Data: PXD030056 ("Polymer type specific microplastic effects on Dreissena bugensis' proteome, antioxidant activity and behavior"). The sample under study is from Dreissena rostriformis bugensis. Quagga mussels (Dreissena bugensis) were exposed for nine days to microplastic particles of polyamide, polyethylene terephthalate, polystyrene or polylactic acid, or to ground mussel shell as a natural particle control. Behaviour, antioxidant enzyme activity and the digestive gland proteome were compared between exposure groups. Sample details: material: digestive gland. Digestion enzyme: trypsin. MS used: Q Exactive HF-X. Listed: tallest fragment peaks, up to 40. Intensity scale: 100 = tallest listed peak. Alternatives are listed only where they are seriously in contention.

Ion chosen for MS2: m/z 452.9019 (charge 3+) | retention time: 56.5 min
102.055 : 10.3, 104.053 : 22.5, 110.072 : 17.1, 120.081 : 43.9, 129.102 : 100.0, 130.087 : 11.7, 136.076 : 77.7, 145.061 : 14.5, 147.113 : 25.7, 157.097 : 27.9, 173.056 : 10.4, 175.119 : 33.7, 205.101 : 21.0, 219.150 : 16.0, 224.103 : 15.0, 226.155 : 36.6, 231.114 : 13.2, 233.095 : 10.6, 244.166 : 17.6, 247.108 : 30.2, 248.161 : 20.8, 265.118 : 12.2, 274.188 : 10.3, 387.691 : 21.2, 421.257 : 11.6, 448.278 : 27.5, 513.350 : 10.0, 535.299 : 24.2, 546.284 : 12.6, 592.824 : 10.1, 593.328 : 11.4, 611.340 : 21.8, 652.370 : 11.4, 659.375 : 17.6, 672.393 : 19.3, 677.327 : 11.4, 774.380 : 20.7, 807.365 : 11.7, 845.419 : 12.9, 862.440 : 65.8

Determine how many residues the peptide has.
Number of residues: 12.

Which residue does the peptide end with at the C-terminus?
Arginine (R).

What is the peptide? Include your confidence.
DGPPKPTENFVR [0.99]

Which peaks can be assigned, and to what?
Imm-E at 102.055; Imm-F at 120.081; a2 at 145.061; b2 at 173.056; y1 at 175.119; y2 at 274.188; y3 at 421.257; y4 at 535.299; y10^2+ at 592.824; y10^2+ iso1 at 593.328; y7-NH3 at 845.419; y7 at 862.440

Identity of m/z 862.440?
That peak, m/z 862.440, is y7: the last 7 residues (PTENFVR), charge 1+.